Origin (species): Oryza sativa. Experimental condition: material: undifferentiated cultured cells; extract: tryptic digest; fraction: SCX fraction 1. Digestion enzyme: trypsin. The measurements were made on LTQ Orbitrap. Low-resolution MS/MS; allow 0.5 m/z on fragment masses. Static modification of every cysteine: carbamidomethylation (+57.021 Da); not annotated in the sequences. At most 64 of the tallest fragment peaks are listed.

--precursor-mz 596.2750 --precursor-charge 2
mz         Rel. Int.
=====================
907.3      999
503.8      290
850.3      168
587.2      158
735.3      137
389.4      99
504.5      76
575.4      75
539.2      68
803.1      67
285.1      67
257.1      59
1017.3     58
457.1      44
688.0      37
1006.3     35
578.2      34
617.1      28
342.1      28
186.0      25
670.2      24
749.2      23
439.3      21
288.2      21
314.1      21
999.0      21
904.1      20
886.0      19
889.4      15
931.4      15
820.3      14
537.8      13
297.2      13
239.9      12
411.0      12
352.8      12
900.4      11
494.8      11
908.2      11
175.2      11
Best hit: GGAVGDCADTLR (99%)
Elemental formula: C46H78N16O19S; Intensity explained: 88%; Backbone bonds with an ion: 10 of 11; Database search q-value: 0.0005; Order taken from the database: none
Peaks accounted for: b3 = 186.0, a4 = 257.1, b4 = 285.1, y2 = 288.2, a5 = 314.1, b5 = 342.1, y3 = 389.4, b6-H2O = 439.3, b6 = 457.1, y9++ = 503.8, y10++ = 539.2, y5 = 575.4, prec-H2O++ = 587.2, b7 = 617.1, b8-H2O = 670.2, b8 = 688.0, y6 = 735.3, b9 = 803.1, y7 = 850.3, y8 = 907.3, y8 13C = 908.2, y9 = 1006.3, b11 = 1017.3